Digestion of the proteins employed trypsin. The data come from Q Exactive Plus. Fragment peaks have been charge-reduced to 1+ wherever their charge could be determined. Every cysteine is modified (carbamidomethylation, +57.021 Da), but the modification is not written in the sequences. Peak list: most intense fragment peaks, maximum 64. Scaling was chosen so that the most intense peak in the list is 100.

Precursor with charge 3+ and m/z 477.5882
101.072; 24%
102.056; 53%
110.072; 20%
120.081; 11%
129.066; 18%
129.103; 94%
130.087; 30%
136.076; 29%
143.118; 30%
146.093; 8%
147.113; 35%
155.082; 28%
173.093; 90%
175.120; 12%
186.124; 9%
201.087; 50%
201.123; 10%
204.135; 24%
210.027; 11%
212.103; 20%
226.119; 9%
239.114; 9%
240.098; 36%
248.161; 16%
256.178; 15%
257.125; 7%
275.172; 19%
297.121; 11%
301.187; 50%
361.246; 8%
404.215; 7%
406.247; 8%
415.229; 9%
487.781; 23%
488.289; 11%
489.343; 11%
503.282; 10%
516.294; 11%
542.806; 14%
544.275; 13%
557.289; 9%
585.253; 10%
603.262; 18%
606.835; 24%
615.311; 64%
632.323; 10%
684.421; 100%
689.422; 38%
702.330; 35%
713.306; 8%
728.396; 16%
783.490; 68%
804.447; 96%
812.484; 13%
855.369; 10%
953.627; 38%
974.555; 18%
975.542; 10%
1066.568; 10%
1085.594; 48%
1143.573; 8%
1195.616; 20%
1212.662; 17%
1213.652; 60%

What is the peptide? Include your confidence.
AEQQGIDAEKLTK
Posterior probability: 99%

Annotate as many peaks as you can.
147.113 y1; 248.161 y2; 361.246 y3; 489.343 y4; 689.422 y6; 804.447 y7; 974.555 y9; 487.781 y9(2+); 201.087 b2; 129.103 y1-H2O; 130.087 y1-NH3; 1085.594 y10-NH3; 542.806 y10-H2O(2+); 1212.662 y11-H2O; 1213.652 y11-NH3; 606.835 y11-H2O(2+); 173.093 a2; 101.072 Q immonium; 102.056 E immonium

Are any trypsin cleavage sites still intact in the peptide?
Yes, 1; the enzyme did not cut after K10.

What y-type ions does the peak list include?
y1, y2, y3, y4, y6, y7 and y9.